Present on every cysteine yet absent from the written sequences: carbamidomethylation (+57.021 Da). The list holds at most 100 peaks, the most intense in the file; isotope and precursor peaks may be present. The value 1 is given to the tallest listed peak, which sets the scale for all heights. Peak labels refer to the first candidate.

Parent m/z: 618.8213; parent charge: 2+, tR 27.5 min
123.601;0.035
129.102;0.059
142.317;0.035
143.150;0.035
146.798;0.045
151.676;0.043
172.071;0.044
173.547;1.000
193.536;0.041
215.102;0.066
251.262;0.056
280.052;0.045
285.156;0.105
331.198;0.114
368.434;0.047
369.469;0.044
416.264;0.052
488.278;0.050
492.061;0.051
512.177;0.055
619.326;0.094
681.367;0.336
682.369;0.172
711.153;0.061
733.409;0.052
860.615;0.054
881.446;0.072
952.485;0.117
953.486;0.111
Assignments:
y7	681.367
y9 +AE	881.446
y10 +A	952.485
b2 +NG	172.071
b3 +L	285.156
y7 13C	682.369
y10 13C	953.486
Best candidate: NGLAAEPGPTGPR (0.90)
Modified residues: none
Formula: C52H85N17O18
Mass error: +1.8 ppm
Cleavages seen: 4 of 12
Precursor neutral mass: 1235.628 Da
Order not fixed by the main ion series: N1-G2, A5-E6, P7-R13

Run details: Taxonomy: Mus musculus. Conditions of this sample: material: macrophage protein extract; treatment: LPS stimulation overnight; dose: 500 ng/ml LPS; extract: immunoprecipitation with biotinylated monoclonal antibody. Protease used: trypsin. The instrument in this experiment was Orbitrap Fusion Lumos; ions were fragmented by HCD.